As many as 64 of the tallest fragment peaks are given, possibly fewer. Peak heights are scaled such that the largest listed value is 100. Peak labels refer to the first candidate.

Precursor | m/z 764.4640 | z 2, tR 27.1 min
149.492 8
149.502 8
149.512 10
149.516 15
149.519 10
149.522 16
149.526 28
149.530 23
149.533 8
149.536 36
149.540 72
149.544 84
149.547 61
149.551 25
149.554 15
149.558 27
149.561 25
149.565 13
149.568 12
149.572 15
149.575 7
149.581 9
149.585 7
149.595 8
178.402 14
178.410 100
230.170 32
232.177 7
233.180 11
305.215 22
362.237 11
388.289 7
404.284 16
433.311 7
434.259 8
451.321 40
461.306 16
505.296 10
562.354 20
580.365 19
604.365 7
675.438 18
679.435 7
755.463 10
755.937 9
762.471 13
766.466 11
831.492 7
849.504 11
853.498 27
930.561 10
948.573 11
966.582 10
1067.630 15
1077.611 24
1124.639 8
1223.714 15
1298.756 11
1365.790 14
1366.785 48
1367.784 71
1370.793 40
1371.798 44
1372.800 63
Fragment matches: tag ion at 305.215, b_1 at 362.237, a_2 at 433.311, y_1 at 451.321, b_2 at 461.306, b_3 at 562.354, y_2 at 580.365, b_4 at 675.438, y_3 at 679.435, precursor-18(2+) at 755.463, b_5 at 762.471, y_4 at 766.466, b_6-18 at 831.492, b_6 at 849.504, y_5 at 853.498, b_7-18 at 930.561, b_7 at 948.573, y_6 at 966.582, y_7 at 1067.630, b_8 at 1077.611
Possible peptides: {"(tmtpro)-GVTISSVEK(tmtpro)": "99%"}
Modified residues: a TMTpro tag on the N-terminus and a TMTpro tag on K9
Molecular formula: C55[13C]14H120N12[15N]4O21
Share of listed intensity explained: 22%
From protein: Pyrroline-5-carboxylate reductase 2 (PYCR2, Q96C36)
Location: 98-106
Organism: Homo sapiens
Measured neutral mass: 1526.913 Da
Order not shown by the fragments: none

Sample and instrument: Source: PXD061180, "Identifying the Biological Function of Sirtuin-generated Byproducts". Taxonomy: Homo sapiens. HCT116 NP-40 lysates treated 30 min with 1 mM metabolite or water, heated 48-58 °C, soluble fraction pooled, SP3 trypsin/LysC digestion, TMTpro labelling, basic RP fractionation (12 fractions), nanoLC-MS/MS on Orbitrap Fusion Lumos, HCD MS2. Experimental condition: strain: HCT116; material: cell lysate; extract: soluble fraction after 48-58 °C heat gradient; multiplexed treatments: water control, O-acetyl-ADP-ribose, ADP-ribose, nicotinamide, NAD, AMP (1 mM each). The sample was digested using trypsin. Note that the data were acquired on Orbitrap Fusion Lumos with HCD fragmentation.